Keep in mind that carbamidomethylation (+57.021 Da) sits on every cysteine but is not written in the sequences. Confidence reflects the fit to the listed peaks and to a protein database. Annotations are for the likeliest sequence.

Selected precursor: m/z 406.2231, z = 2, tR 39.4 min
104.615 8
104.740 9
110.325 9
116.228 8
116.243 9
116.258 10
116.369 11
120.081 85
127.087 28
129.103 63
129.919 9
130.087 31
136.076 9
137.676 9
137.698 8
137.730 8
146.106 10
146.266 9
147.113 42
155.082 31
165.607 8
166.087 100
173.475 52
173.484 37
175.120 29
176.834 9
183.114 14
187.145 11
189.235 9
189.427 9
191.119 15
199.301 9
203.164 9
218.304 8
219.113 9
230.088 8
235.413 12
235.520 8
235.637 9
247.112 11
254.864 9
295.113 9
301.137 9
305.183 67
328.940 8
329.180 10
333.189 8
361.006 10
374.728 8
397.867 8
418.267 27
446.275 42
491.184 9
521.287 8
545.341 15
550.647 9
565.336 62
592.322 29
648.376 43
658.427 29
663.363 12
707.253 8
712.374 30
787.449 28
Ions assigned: 147.113 = y1 +K; 305.183 = y3 +GT; 418.267 = y4 +I; 565.336 = y5 +F; 712.374 = y6 +M(ox); 247.112 = b2 +VM(ox); 129.103 = y1-18; 130.087 = y1-17; 648.376 = y6-64; 183.114 = b2-64; 120.081 = Imm-F
Best candidate: VM(ox)FIGTK (99%)
Chemical formula: C37H62N8O10S
Calculated monoisotopic mass: 810.4310 Da
Matched intensity: 37%
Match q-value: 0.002
Organism: Nitratidesulfovibrio vulgaris
Measured neutral mass: 810.432 Da
Residues whose order the peaks leave open: G5-T6

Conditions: Sample source (organism): Nitratidesulfovibrio vulgaris str. Hildenborough. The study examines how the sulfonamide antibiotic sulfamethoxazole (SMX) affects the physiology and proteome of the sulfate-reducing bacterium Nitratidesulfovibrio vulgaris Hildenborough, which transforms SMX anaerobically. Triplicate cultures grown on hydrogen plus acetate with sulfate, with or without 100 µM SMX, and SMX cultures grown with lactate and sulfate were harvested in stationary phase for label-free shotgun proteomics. Experimental condition: strain: Hildenborough DSM 644; material: whole cell pellet; treatment: no sulfamethoxazole; dose: 0 µM; medium: hydrogen, acetate, sulfate; time: day 31, late stationary phase; extract: tryptic digest of crude extract. The proteins had been digested by trypsin. Note that the data were acquired on Orbitrap Fusion with HCD fragmentation.